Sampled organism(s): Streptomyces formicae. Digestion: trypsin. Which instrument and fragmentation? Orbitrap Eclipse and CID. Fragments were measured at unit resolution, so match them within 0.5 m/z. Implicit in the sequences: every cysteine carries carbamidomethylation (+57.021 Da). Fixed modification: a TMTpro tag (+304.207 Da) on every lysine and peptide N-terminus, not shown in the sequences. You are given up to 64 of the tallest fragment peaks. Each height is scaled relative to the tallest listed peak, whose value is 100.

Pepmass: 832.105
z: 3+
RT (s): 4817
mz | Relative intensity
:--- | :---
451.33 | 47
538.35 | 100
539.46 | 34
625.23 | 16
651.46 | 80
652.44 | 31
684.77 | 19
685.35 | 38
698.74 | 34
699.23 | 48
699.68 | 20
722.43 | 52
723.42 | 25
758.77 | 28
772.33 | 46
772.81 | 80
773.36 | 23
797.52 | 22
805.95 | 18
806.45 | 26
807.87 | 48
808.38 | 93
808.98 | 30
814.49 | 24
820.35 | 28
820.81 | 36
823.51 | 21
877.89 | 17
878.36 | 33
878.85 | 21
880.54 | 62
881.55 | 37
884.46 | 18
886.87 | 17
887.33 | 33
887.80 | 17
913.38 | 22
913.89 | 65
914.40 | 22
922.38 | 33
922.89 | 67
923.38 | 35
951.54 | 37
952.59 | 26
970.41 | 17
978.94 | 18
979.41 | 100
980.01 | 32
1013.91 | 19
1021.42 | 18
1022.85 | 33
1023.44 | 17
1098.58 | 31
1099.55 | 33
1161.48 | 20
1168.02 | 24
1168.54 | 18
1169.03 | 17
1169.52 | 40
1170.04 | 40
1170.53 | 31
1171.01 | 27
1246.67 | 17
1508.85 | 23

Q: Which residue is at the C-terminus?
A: K, that is, lysine.

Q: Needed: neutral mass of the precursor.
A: A neutral mass of 2493.293 Da follows from (m/z − 1.00728) × 3.

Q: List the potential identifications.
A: TYWEHGNGFFAGTALSK - 99%

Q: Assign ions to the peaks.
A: {"451.33": "y_1", "538.35": "y_2", "651.46": "y_3", "722.43": "y_4", "823.51": "y_5", "880.54": "y_6", "951.54": "y_7", "1098.58": "y_8", "805.95": "y_13 2+", "884.46": "b_4", "1021.42": "b_5", "625.23": "b_8 2+", "699.23": "b_9 2+", "772.81": "b_10 2+", "808.38": "b_11 2+", "887.33": "b_13 2+", "922.89": "b_14 2+", "979.41": "b_15 2+", "1022.85": "b_16 2+", "877.89": "b_13-H2O 2+", "539.46": "y_2 M+1", "652.44": "y_3 M+1", "723.42": "y_4 M+1", "881.55": "y_6 M+1", "952.59": "y_7 M+1"}

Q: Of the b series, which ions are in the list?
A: b4, b5, b8, b9, b10, b11, b13, b14, b15 and b16.

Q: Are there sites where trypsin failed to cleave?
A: Zero missed sites.

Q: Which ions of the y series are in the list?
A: y1, y2, y3, y4, y5, y6, y7, y8 and y13.